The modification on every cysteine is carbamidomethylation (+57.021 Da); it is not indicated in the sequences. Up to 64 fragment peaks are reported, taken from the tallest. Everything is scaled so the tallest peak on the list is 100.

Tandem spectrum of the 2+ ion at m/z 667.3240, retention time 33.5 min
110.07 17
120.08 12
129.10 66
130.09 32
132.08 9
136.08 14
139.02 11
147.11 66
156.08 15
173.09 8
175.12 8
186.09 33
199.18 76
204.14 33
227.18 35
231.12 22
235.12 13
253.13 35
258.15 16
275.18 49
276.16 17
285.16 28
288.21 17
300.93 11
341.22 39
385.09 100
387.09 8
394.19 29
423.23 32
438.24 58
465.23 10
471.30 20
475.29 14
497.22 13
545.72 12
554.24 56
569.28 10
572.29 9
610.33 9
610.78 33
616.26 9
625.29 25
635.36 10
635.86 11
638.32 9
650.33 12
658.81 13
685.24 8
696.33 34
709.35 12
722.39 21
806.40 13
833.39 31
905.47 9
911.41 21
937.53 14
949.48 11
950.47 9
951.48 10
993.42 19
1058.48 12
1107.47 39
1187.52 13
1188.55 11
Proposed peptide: LLNCHASDFEK [confident, 99%]
Modifications: only the fixed ones; Molecular formula: C57H88N16O19S; Precursor error: +15.1 ppm; Share of listed intensity explained: 51%; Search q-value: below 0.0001; Order taken from the database: S7-D8
Ions assigned:
199.18 → a2
129.10 → y1-H2O
147.11 → y1
554.24 → y9^2+
1107.47 → y9
341.22 → b3
227.18 → b2
696.33 → y6
610.78 → y10^2+
423.23 → y3
130.09 → y1-NH3
833.39 → y7
625.29 → y5
911.41 → b8
993.42 → y8
276.16 → y2
110.07 → imm H
258.15 → y2-H2O
658.81 → prec-NH3^2+
497.22 → y8^2+
1187.52 → b10
1058.48 → b9
545.72 → y9-NH3^2+
709.35 → b6
120.08 → imm F
638.32 → b5

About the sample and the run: Protease for the digest: trypsin. Mass spectrometer Q Exactive HF-X, fragmentation HCD.